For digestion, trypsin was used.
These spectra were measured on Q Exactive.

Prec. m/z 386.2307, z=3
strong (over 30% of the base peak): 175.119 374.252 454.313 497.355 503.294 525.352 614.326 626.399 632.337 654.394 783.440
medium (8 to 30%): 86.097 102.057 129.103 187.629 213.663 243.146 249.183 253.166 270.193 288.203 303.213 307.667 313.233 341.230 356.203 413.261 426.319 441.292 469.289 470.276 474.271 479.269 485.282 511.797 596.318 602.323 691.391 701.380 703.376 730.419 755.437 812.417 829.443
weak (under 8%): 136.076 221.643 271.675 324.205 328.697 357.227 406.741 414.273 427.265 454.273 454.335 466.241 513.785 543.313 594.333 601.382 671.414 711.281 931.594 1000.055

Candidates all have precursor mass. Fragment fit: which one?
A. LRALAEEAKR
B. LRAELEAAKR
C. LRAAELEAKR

Best fit: A

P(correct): 99%
Marked peaks: 86.097 = immonium L/I; 102.057 = immonium E; 175.119 = y1; 187.629 = y3(2+); 243.146 = y4-H2O(2+); 253.166 = b2-NH3; 270.193 = b2; 303.213 = y2; 307.667 = y5-H2O(2+); 313.233 = a3; 324.205 = b3-NH3; 341.230 = b3; 357.227 = y3-NH3; 374.252 = y3; 426.319 = a4; 454.313 = b4; 485.282 = y4-H2O; 497.355 = a5; 503.294 = y4; 513.785 = y9-NH3(2+); 525.352 = b5; 614.326 = y5-H2O; 626.399 = a6; 632.337 = y5; 654.394 = b6; 703.376 = y6; 755.437 = a7; 783.440 = b7